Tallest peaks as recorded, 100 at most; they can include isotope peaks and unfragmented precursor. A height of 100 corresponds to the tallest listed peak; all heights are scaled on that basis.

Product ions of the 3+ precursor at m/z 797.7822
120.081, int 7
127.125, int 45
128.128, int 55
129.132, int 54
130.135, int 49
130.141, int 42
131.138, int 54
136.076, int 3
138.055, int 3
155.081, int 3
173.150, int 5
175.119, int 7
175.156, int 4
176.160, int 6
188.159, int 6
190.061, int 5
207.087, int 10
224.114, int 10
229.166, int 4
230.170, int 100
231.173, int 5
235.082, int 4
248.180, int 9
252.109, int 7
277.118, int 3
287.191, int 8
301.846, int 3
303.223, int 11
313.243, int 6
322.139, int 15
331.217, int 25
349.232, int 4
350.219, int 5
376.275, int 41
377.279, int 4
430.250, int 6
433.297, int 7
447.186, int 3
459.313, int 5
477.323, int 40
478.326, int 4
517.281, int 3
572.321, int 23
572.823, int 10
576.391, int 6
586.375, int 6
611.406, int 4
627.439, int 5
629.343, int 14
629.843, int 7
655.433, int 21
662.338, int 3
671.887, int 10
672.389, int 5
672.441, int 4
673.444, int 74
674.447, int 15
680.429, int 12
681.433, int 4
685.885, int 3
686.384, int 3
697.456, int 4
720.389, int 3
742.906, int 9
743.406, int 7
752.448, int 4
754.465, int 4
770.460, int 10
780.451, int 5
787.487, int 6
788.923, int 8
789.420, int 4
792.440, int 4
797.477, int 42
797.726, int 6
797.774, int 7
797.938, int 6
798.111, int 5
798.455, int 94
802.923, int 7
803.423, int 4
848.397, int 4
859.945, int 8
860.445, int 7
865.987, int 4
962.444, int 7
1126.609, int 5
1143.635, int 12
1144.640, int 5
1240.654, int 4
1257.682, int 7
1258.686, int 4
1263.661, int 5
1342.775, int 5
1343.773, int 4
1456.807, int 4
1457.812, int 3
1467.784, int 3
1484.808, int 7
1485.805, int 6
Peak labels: -
Top candidate: unassigned

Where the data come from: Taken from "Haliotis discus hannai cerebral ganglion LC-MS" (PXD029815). The specimen is from Haliotis discus hannai. Sample details: run type: fraction series; material: cerebral ganglion; time of day: 00:00 (group D) and 12:00 (group L) mixed in TMT set. Proteins were proteolysed with trypsin. Fragmentation: HCD; instrument: LTQ FT.